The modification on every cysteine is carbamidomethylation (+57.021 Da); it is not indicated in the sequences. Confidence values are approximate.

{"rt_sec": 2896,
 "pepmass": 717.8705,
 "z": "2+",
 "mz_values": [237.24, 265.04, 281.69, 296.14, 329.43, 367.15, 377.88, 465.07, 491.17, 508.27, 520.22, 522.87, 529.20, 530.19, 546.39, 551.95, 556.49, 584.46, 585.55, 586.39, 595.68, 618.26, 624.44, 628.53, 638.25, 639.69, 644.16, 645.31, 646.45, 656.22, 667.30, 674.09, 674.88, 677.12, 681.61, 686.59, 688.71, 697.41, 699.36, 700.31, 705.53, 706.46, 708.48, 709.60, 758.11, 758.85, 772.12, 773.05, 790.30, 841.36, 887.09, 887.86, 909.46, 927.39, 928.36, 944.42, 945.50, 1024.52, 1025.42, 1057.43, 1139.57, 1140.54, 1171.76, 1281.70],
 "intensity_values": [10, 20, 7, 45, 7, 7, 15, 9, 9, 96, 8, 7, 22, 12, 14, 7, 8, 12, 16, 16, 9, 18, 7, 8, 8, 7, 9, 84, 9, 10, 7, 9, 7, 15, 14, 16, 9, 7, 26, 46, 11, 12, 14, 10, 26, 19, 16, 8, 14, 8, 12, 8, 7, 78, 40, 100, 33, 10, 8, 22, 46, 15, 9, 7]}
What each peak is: 237.24 (a2), 265.04 (b2), 296.14 (y2), 491.17 (b4), 508.27 (y4), 520.22 (a5 or y9-H2O²⁺), 529.20 (y9²⁺), 645.31 (y5), 646.45 (y5 M+1), 667.30 (y11²⁺), 677.12 (b6), 758.11 (y6), 790.30 (b7), 909.46 (b8-H2O), 927.39 (b8), 928.36 (b8 M+1), 944.42 (y8), 945.50 (y8 M+1), 1024.52 (b9), 1025.42 (b9 M+1), 1057.43 (y9), 1139.57 (b10), 1140.54 (b10 M+1)
Best candidate: TYIIGELHPDDR(+6.02) (confidence 0.99)
Modifications: a heavy SILAC label on R12
Molecular formula: C57[13C]6H97N17O21
Theoretical neutral mass: 1433.7246 Da
Explained intensity: 60%
Bonds covered: 9 of 11
From protein: Cytochrome b5 (Cyb5a, P56395)
Taxon: Mus musculus
Neutral mass: 1433.726 Da
Residues the ladder does not order: G5-E6, D11-R12

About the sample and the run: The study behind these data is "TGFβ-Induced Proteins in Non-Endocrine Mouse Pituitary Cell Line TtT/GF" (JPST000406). The sample was prepared from Mus musculus. Conditions of this sample: strain: TtT/GF; material: cultured cells; silac mix: vehicle (light) and SB431542 TGFβ receptor I inhibitor (heavy); fraction: fraction 4. Proteins were proteolysed with trypsin. Which instrument? LTQ Orbitrap. MS2 resolution: low (0.5 m/z tolerance).